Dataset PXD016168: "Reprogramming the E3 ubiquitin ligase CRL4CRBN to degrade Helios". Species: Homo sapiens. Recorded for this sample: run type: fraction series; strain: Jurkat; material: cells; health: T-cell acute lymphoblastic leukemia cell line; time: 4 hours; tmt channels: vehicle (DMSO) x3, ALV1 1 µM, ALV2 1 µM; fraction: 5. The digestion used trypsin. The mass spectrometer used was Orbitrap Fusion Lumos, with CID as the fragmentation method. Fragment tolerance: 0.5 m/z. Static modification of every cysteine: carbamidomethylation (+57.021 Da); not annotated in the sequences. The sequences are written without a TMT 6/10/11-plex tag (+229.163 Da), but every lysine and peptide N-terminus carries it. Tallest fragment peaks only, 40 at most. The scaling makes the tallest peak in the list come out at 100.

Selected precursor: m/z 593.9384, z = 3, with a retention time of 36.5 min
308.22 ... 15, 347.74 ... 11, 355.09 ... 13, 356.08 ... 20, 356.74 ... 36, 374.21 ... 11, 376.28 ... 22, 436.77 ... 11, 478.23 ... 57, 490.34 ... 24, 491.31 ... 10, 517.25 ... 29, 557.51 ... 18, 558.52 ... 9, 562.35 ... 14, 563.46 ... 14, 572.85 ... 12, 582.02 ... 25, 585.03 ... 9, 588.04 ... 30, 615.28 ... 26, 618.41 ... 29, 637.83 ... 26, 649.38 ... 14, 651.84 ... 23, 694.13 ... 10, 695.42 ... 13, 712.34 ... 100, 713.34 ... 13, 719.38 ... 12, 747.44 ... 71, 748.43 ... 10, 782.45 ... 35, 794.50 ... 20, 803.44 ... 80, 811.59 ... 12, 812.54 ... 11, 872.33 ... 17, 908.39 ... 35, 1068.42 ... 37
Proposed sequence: LFQ(+0.98)ECCPHSTDR - 0.60
What each peak is:
308.22 ... 15 y5++, 347.74 ... 11 y6-H2O++, 355.09 ... 13 n/a, 356.08 ... 20 n/a, 356.74 ... 36 y6++, 374.21 ... 11 n/a, 376.28 ... 22 n/a, 436.77 ... 11 y7++, 478.23 ... 57 y4, 490.34 ... 24 b2, 491.31 ... 10 b2 isotope, 517.25 ... 29 n/a, 557.51 ... 18 n/a, 558.52 ... 9 n/a, 562.35 ... 14 n/a, 563.46 ... 14 n/a, 572.85 ... 12 n/a, 582.02 ... 25 n/a, 585.03 ... 9 n/a, 588.04 ... 30 p-H2O+++, 615.28 ... 26 y5, 618.41 ... 29 n/a, 637.83 ... 26 n/a, 649.38 ... 14 n/a, 651.84 ... 23 b8++, 694.13 ... 10 n/a, 695.42 ... 13 b9++, 712.34 ... 100 y6, 713.34 ... 13 y6 isotope, 719.38 ... 12 y11++, 747.44 ... 71 n/a, 748.43 ... 10 n/a, 782.45 ... 35 n/a, 794.50 ... 20 b11-H2O++, 803.44 ... 80 b11++, 811.59 ... 12 n/a, 812.54 ... 11 n/a, 872.33 ... 17 y7, 908.39 ... 35 b5, 1068.42 ... 37 b6